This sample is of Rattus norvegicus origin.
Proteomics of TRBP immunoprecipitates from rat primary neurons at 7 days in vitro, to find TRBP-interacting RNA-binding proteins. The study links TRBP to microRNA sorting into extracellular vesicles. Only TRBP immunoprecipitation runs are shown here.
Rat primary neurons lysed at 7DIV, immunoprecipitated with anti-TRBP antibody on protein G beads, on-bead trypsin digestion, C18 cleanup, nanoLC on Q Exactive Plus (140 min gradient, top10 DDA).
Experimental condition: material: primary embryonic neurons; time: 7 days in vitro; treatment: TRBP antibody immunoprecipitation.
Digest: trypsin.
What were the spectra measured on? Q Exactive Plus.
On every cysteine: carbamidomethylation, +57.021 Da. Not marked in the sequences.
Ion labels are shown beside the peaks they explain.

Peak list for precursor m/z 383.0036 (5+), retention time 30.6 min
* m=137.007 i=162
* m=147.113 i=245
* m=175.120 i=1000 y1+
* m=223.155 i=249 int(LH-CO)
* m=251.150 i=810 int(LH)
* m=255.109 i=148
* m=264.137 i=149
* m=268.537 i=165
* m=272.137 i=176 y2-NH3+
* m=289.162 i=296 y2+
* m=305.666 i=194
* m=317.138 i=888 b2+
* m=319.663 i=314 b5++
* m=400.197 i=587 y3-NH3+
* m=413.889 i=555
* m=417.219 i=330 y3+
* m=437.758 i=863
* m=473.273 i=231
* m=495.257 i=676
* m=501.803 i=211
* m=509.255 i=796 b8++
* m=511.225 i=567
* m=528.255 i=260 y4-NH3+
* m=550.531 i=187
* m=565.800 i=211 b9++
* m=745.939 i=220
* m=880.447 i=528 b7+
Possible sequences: {"RCLAHELHLHVQQNR": "99%"}
PTMs: only the fixed ones | Elemental formula: C80H131N31O22S | Calculated mass: 1909.9806 Da | Matched intensity: 59% | Cleavages seen: 8 of 14 | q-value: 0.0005 | Source protein: SET binding factor 1 (Sbf1, M0RAP5) | Position in protein: 599-613 | Protein's organism: Rattus norvegicus